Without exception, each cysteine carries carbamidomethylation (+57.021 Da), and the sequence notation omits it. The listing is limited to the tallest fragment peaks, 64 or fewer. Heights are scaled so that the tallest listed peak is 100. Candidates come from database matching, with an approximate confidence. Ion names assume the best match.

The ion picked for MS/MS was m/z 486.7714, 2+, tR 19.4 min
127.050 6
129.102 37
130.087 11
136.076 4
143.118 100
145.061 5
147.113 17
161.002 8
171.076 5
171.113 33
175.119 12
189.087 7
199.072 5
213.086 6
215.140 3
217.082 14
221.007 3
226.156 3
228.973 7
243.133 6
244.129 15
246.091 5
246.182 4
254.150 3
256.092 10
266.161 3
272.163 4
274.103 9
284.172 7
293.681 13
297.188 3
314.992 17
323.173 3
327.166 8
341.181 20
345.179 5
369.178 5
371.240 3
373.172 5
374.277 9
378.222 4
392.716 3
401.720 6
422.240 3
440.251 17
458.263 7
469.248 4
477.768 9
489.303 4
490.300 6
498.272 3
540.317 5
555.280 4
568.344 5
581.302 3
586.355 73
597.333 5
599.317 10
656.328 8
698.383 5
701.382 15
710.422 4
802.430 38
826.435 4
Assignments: 147.113 y(1) +K, 246.182 y(2) +V, 374.277 y(3) +K, 489.303 y(4) +D, 586.355 y(5) +P, 293.681 y(5)²⁺, 701.382 y(6) +D, 802.430 y(7) +T, 401.720 y(7)²⁺, 458.263 y(8)²⁺ +L, 171.113 b(2) +GL, 272.163 b(3) +T, 826.435 b(8), 129.102 y(1)-H2O, 130.087 y(1)-NH3, 568.344 y(5)-H2O, 392.716 y(7)-H2O²⁺, 254.150 b(3)-H2O, 369.178 b(4)-H2O, 143.118 a(2), 477.768 p-H2O²⁺, 189.087 int(TD-CO), 199.072 int(TD-H2O), 213.086 int(DP), 215.140 int(LT), 217.082 int(TD), 244.129 int(DK), 341.181 int(PDK), 440.251 int(PDKV)
Putative peptide: GLTDPDKVK
How sure: secure
Other candidates: none close
PTMs: none; Elemental formula: C42H73N11O15; Precursor error: -0.5 ppm; Bonds covered: 8 of 8; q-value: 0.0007

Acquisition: Conditions of this sample: organism: Metallosphaera javensis and Candidatus Micrarchaeota ARM-1; material: whole cells; treatment: co-culture with symbiont ARM-1. Proteolytic enzyme: trypsin. Instrument: Orbitrap Exploris 480, HCD.